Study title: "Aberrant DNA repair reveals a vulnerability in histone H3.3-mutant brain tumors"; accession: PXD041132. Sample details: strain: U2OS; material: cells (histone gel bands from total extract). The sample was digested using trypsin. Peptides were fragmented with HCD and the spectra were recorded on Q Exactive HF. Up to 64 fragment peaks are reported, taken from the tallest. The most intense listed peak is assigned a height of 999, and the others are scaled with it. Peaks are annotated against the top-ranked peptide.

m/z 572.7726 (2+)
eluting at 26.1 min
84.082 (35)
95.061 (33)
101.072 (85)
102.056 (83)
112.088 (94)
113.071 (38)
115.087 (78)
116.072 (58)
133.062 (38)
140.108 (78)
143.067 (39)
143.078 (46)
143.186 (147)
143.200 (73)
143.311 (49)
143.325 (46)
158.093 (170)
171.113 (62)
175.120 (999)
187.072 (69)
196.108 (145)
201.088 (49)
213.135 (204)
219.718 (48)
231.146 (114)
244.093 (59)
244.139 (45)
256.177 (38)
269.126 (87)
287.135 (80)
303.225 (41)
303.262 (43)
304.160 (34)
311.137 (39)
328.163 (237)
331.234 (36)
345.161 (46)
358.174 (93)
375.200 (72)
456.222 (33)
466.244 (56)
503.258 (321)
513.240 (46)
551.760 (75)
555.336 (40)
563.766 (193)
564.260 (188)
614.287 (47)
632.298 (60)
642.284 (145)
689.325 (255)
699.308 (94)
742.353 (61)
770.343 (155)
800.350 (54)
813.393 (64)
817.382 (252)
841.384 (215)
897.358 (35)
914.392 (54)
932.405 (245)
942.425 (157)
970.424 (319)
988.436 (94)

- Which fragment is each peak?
  175.120,y1 +R
304.160,y2 +E
375.200,y3 +A
988.436,y8
770.343,b6
841.384,b7 +A
970.424,b8 +E
158.093,y1-NH3
287.135,y2-NH3
358.174,y3-NH3
269.126,b4-NH3 2+
742.353,a6
813.393,a7
942.425,a8
563.766,p-H2O 2+
564.260,p-NH3 2+
102.056,E immonium
112.088,R-NH3 immonium

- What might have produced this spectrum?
  1. RFSYSEAER 95%

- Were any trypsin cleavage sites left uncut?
  The number of missed sites is 1: after R1.